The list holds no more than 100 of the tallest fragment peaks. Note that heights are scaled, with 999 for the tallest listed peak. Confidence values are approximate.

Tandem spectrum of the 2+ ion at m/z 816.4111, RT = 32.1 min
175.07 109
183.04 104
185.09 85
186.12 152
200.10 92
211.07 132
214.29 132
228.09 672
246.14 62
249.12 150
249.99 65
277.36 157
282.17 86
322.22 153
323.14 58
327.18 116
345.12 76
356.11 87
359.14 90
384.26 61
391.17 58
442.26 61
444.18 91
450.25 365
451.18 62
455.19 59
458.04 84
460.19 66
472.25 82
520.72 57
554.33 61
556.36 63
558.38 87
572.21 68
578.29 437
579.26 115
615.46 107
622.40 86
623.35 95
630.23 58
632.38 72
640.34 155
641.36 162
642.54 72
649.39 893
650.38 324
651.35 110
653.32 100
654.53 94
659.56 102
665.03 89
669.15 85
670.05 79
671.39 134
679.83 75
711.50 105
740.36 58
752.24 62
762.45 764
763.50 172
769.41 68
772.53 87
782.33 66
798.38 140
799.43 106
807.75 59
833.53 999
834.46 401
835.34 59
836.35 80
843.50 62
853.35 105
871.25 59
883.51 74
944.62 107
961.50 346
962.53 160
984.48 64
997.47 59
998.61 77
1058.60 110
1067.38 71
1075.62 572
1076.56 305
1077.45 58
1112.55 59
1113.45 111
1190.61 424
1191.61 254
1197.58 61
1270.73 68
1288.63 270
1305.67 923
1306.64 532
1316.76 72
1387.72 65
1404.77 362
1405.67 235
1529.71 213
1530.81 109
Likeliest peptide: INVDDNQALAQQFR, almost certain
Modified residues: none | Bonds covered: 12 of 13 | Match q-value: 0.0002
Matched peaks: {"175.07": "y1", "200.10": "a2", "211.07": "b2-NH3", "228.09": "b2", "322.22": "y2", "327.18": "b3", "442.26": "b4", "450.25": "y3", "451.18": "y3+i", "578.29": "y4", "579.26": "y4+i", "632.38": "y5-NH3", "649.39": "y5", "650.38": "y5+i", "653.32": "b6-H2O", "671.39": "b6", "762.45": "y6", "763.50": "y6+i", "782.33": "b7-NH3", "799.43": "b7", "833.53": "y7", "834.46": "y7+i", "853.35": "b8-NH3", "944.62": "y8-NH3", "961.50": "y8", "962.53": "y8+i", "1058.60": "y9-NH3", "1075.62": "y9", "1076.56": "y9+i", "1190.61": "y10", "1191.61": "y10+i", "1288.63": "y11-NH3", "1305.67": "y11", "1306.64": "y11+i", "1387.72": "y12-NH3", "1404.77": "y12", "1405.67": "y12+i"}

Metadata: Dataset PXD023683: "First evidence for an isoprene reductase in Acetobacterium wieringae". Experimental condition: organism: enrichment culture (Acetobacterium wieringae and Comamonas sp.); material: cells; medium: H2/bicarbonate minimal medium; treatment: no isoprene; time: 10 days. Enzyme used for proteolysis: trypsin. Instrument used: Orbitrap Fusion Lumos. Fragmentation used: HCD. MS2 resolution: low (0.5 m/z tolerance).